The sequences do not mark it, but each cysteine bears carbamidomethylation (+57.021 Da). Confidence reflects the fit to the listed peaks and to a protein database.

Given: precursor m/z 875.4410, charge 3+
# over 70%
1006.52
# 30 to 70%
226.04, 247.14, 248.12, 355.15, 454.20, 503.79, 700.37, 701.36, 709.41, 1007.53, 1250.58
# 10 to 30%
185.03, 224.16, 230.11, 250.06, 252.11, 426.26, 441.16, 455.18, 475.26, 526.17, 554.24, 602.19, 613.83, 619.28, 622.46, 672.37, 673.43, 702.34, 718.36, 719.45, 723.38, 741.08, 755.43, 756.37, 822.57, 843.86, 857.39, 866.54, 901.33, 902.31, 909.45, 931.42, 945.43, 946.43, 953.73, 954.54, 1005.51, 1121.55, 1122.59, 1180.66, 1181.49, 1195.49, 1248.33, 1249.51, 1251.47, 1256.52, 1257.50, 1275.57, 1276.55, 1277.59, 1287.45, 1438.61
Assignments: 247.14 [b2-H2O]; 252.11 [y2]; 355.15 [y6++]; 475.26 [y4]; 503.79 [y9++]; 619.28 [b5]; 622.46 [b11++ or y5]; 700.37 [b6-H2O]; 701.36 [b6-NH3]; 702.34 [b6-NH3 iso1]; 709.41 [y6]; 718.36 [b6]; 822.57 [y7]; 909.45 [y8]; 1006.52 [y9]; 1007.53 [y9 iso1]; 1121.55 [y10]; 1122.59 [y10 iso1]; 1180.66 [y21++]; 1250.58 [y11]; 1251.47 [y11 iso1]; 1438.61 [y13]
First choice: QK(+8)PQEVPQENGMEDPSISFSK(+8)PK(+8) (very high)
Formula: C94[13C]18H178N24[15N]6O39S; Calculated mass: 2623.3014 Da; Bonds covered: 12 of 22; Protein's organism: Homo sapiens; Measured neutral mass: 2623.301 Da

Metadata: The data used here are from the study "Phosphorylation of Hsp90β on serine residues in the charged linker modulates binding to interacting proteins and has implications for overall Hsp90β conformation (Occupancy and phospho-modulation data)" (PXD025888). The sample was obtained from Homo sapiens. MS/MS acquired on Orbitrap Fusion. Fragments were measured at unit resolution, so match them within 0.5 m/z.